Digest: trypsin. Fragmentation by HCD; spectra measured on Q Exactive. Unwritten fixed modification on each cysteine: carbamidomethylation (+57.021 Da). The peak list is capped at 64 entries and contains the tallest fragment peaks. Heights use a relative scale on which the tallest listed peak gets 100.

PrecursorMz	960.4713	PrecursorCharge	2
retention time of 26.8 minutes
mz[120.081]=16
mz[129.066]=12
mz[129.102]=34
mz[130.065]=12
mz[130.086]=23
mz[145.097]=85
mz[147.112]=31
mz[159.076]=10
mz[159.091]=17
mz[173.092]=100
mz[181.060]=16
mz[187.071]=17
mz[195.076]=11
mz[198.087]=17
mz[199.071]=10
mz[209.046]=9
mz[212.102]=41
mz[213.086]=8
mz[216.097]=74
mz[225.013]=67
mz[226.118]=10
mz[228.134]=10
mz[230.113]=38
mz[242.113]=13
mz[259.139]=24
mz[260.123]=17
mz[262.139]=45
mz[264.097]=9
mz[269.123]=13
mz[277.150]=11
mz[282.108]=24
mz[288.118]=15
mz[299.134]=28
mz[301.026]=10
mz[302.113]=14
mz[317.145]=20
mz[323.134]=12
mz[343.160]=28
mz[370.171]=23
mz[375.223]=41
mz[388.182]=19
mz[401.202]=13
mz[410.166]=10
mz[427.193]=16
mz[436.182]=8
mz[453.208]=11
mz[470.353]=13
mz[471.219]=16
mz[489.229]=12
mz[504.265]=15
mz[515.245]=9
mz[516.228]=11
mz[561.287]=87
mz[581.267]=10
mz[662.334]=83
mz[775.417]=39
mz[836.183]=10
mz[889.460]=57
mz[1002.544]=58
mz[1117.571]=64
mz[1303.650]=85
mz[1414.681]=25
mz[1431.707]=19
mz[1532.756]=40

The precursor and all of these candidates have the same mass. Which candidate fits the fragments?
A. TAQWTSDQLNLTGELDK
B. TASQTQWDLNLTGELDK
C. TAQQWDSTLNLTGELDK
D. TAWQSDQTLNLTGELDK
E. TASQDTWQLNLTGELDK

Select B (TASQTQWDLNLTGELDK). Matching b and y ions: 10 for A, 17 for B, 10 for C, 10 for D and 13 for E.

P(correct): 99%
Labelled peaks:
129.10 → y1-18
130.09 → y1-17
145.10 → a2
147.11 → y1
159.08 → int. AS
159.09 → W immonium
173.09 → b2
187.07 → int. GE
198.09 → int. SQ-18
212.10 → int. QT-18
216.10 → int. SQ
228.13 → int. LN
230.11 → int. QT
242.11 → b3-18
260.12 → b3
262.14 → y2
288.12 → int. TGE
299.13 → int. SQT-18
302.11 → int. WD
317.15 → int. SQT
343.16 → int. DLN
370.17 → b4-18
375.22 → y3
388.18 → b4
401.20 → int. LTGE
471.22 → b5-18
489.23 → b5
504.27 → y4
561.29 → y5
662.33 → y6
775.42 → y7
889.46 → y8
1002.54 → y9
1117.57 → y10
1303.65 → y11
1414.68 → y12-17
1431.71 → y12
1532.76 → y13